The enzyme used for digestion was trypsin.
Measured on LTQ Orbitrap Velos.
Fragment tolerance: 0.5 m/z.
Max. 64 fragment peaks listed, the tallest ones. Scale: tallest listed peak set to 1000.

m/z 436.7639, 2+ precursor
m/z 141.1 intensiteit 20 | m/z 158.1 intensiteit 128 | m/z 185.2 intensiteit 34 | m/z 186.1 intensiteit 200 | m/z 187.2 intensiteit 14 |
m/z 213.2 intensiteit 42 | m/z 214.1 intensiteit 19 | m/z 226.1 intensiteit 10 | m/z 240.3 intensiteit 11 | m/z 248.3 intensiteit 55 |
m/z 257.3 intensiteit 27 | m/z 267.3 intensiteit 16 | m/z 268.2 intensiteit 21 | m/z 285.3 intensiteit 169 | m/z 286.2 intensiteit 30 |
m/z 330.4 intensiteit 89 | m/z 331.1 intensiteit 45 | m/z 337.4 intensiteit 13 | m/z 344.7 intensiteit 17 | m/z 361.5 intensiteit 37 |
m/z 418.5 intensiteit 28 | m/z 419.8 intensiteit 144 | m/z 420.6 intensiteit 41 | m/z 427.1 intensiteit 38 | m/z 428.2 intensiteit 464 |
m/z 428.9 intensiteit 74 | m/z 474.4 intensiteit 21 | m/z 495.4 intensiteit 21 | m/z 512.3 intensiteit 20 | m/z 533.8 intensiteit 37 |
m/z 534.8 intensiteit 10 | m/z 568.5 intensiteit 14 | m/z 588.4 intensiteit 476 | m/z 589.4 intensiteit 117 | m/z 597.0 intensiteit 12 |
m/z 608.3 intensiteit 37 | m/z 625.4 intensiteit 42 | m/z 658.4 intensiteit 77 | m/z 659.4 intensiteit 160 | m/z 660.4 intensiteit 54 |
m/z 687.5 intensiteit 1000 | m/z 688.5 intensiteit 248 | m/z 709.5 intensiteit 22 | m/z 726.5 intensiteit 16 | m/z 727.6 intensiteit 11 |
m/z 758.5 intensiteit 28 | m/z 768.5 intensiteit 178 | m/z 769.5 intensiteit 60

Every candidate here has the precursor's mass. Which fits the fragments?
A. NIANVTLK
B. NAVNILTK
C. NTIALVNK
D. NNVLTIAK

Candidate B. A count of matched b and y ions gives 4 for A, 12 for B, 2 for C and 3 for D.

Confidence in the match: 0.99
What each peak is: y_6+ 687.5, y_5+ 588.4, precursor-H2O++ 428.2, y_6+ 13C 688.5, b_2+ 186.1, b_3+ 285.3, a_2+ 158.1, y_5+ 13C 589.4, y_2+ 248.3, b_6+ 625.4, y_3+ 361.5, b_6-NH3+ 608.3, y_7+ 758.5, a_3+ 257.3, b_7-NH3+ 709.5, y_4+ 474.4, b_5-NH3+ 495.4, b_3-NH3+ 268.2, b_5+ 512.3